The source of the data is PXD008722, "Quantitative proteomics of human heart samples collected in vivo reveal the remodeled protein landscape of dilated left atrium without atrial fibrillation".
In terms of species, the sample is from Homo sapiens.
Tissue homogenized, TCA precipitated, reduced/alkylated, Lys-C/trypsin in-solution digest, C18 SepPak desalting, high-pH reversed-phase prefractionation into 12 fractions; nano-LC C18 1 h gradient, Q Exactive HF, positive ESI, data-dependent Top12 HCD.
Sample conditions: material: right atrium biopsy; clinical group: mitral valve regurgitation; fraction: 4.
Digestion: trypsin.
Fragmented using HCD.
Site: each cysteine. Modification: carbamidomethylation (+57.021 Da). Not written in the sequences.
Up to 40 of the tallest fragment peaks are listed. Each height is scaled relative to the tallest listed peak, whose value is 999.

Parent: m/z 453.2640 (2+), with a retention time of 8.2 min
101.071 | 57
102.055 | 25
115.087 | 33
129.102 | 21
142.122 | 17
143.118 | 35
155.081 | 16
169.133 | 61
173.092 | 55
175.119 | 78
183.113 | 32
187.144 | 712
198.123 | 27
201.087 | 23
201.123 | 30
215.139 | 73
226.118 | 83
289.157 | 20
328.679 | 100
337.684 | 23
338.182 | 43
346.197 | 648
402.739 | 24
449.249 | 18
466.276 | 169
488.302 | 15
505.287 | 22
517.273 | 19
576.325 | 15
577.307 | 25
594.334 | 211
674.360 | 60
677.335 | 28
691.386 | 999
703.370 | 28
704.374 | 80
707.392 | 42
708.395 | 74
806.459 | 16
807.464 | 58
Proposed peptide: TLPQKYR
Match confidence: 99%
Formula: C41H68N12O11
Theoretical neutral mass: 904.5131 Da
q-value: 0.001
Species: Homo sapiens
Labelled peaks:
* 101.071 = imm. Q
* 175.119 = y1
* 187.144 = a2
* 198.123 = int. PQ-CO
* 215.139 = b2
* 226.118 = int. PQ
* 289.157 = y4-NH3^2
* 337.684 = y5-NH3^2
* 338.182 = y2
* 346.197 = y5^2
* 402.739 = y6^2
* 449.249 = y3-NH3
* 466.276 = y3
* 517.273 = int. PQKY
* 576.325 = y4-H2O
* 577.307 = y4-NH3
* 594.334 = y4
* 674.360 = y5-NH3
* 691.386 = y5